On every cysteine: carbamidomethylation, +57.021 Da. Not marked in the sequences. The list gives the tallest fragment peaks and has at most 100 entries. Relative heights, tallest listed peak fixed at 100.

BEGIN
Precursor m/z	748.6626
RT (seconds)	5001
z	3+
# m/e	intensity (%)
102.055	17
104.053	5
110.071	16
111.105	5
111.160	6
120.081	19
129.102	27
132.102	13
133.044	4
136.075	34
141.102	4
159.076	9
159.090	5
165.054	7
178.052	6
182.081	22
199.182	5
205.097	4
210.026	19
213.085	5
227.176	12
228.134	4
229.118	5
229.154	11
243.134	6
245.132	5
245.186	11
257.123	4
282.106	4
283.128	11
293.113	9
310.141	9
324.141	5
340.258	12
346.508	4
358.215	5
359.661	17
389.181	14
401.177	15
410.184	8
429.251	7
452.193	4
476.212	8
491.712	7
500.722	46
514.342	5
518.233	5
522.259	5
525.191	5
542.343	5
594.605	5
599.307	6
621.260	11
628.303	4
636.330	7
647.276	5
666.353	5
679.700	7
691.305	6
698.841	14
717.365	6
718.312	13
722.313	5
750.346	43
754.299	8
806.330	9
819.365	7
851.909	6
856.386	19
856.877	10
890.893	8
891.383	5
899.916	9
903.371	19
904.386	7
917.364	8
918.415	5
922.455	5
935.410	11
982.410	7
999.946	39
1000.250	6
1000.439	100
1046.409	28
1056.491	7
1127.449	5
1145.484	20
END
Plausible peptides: {"SPYQDYYEVVPPN[+0.9840]AHEATY": 0.95}
Mods: deamidation on N13
Formula: C103H138N22O35
Backbone bonds with an ion: 11 of 18
Protein: Pleckstrin homology domain-containing family B member 1 (PLEKHB1, Q9UF11)
Residues whose order the peaks leave open: S1-Q4, D5-Y6, A14-A17
Marked peaks: {"immonium E": 102.055, "immonium H": 110.071, "immonium Y": 136.075, "y1": 182.081, "y2": 283.128, "internal-PPN[+0.9840]": 310.141, "internal-PYQ": 389.181, "y8^2": 452.193, "b4": 476.212, "y9-18^2": 491.712, "y9^2": 500.722, "internal-PPN[+0.9840]AH": 518.233, "internal-PN[+0.9840]AHEA": 621.260, "internal-PPN[+0.9840]AHE": 647.276, "y6": 691.305, "b6": 754.299, "y7": 806.330, "y8": 903.371, "b7": 917.364, "y9-18": 982.410, "y9": 1000.439, "b8": 1046.409, "b9-18": 1127.449, "b9": 1145.484}

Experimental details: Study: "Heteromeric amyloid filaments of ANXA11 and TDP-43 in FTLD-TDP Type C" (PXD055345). The origin of the sample is Homo sapiens. The sample: material: prefrontal cortex, sarkosyl-insoluble filament extract; clinical group: FTLD-TDP type C; extract: sarkosyl-insoluble, chymotrypsin digest; fraction: 1. The enzyme used for digestion was chymotrypsin. Spectra were recorded on Q Exactive Plus using HCD fragmentation.